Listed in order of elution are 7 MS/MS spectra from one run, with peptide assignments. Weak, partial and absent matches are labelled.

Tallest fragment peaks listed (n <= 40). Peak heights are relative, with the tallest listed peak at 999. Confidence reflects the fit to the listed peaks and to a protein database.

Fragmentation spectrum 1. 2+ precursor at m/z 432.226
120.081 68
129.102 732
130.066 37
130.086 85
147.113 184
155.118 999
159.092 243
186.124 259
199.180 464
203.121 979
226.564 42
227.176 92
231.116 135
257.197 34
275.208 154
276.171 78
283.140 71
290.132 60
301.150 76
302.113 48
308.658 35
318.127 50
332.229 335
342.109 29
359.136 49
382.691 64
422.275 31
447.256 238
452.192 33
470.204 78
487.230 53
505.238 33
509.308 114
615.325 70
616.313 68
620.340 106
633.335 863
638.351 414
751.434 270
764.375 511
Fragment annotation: none
Match: no peptide assigned

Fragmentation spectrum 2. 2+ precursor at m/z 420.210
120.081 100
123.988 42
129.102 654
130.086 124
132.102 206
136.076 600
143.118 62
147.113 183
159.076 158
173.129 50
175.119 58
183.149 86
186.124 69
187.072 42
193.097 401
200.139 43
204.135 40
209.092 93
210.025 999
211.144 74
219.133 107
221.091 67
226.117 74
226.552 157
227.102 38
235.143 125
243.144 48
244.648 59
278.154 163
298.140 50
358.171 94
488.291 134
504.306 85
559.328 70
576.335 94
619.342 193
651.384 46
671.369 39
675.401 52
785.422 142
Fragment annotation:
- y1, 132.102
- y2, 219.133
- b2, 200.139
- imm Y, 136.076
Match: AKEYESL
Probability: 35%
Next best: none

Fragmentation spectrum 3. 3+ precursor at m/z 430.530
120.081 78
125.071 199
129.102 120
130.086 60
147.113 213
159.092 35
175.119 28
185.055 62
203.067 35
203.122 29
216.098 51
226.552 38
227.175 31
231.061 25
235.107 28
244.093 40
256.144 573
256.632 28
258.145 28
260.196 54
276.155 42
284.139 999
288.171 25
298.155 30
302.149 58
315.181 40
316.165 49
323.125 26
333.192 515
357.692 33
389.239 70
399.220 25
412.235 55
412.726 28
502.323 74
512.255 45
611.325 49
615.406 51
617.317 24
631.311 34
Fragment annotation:
- y1, 175.119
- y4, 512.255
- y4^2+, 256.632
- y5, 611.325
- y7^2+, 399.220
- b2, 231.061
- a2, 203.067
- imm F, 120.081
Match: DDDFSVVHEAR
Probability: 70%
Next best: none

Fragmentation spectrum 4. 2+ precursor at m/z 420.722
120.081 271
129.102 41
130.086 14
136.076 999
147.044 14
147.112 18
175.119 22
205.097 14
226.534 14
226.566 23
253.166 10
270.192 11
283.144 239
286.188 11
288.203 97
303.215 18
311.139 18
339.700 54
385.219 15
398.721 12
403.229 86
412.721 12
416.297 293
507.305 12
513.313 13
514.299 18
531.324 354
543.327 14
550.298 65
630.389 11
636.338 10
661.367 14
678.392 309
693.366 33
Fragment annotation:
- y1, 175.119
- y2, 303.215
- y4, 507.305
- y5, 636.338
- y6, 693.366
- b2, 205.097
- y2-NH3, 286.188
- imm F, 120.081
Match: FGEFGKR
Probability: 85%
Next best: none
Chemical formula: C39H57N11O10 | Monoisotopic mass: 839.4290 Da | Bond coverage: 5 of 6 | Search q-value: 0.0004 | Protein: Redox-sensing transcriptional repressor Rex (rex, H9UBS4) | Location: 52-58 | Specificity: one end was not made by the enzyme | Order not shown by the fragments: F4-G5

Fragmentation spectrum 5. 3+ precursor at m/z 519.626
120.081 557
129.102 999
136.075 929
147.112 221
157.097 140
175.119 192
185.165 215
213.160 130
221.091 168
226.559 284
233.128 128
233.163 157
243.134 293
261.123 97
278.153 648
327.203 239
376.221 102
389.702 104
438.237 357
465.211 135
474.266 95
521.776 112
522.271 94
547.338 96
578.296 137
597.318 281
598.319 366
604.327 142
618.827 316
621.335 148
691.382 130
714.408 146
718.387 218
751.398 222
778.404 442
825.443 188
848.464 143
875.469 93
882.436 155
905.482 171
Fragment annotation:
- y1, 175.119
- y4, 547.338
- y7, 848.464
- y8^2+, 474.266
- b12^2+, 691.382
- imm F, 120.081
- imm Y, 136.075
Match: KLYGFVDSVKFPR with an M+1 precursor
Probability: 60%
Next best: none

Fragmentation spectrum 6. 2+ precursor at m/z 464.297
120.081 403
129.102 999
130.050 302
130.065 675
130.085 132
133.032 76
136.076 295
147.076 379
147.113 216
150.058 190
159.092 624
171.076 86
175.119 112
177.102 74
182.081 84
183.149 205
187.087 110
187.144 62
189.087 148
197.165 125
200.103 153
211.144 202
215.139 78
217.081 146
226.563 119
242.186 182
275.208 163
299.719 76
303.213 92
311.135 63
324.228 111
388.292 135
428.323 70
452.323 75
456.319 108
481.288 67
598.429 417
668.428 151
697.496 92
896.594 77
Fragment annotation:
- y1, 147.076
- b2, 242.186
- b6, 668.428
- y1-NH3, 130.050
Match: KLIEALIQ
Probability: 60%
Next best: none

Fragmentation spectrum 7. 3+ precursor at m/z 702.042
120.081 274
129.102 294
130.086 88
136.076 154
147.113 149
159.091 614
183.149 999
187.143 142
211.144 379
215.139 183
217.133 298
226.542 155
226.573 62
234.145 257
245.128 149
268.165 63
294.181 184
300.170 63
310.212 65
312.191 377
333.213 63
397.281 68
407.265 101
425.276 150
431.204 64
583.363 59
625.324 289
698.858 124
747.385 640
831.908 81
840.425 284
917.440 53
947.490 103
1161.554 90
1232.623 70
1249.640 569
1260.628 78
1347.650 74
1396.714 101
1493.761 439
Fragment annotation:
- y1, 147.113
- y2, 234.145
- y3, 333.213
- y10, 1249.640
- y10^2+, 625.324
- y11, 1396.714
- y11^2+, 698.858
- y12, 1493.761
- y12^2+, 747.385
- y13^2+, 840.425
- y15^2+, 947.490
- b2, 211.144
- b3, 312.191
- b4, 425.276
- y1-H2O, 129.102
- y1-NH3, 130.086
- y10-NH3, 1232.623
- y13-NH3^2+, 831.908
- b3-H2O, 294.181
- b4-H2O, 407.265
- a2, 183.149
- a4, 397.281
- int(IT-CO), 187.143
- int(IT), 215.139
- int(PF-CO), 217.133
- int(PF), 245.128
- int(LW), 300.170
- int(WPF), 431.204
- imm F, 120.081
- imm Y, 136.076
- imm W, 159.091
Match: PITLWPFPYERLEEVSK
Probability: 99%
Next best: none
Chemical formula: C101H150N22O27 | Monoisotopic mass: 2103.1041 Da | Bond coverage: 9 of 16 | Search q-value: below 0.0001 | Protein: 2-oxoacid:ferredoxin oxidoreductase, alpha subunit (Ferpe_0349, H9UAE7) | Location: 282-298 | Order not shown by the fragments: P1-I2, P8-E14

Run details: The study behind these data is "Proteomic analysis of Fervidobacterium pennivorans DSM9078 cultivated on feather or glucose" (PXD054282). The sample is from Fervidobacterium pennivorans DSM 9078. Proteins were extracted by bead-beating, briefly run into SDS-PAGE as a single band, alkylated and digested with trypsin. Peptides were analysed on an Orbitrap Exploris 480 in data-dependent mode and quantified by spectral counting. The sample: strain: DSM 9078; genome: CP003260. Proteolysis was carried out with trypsin. Run on Orbitrap Exploris 480.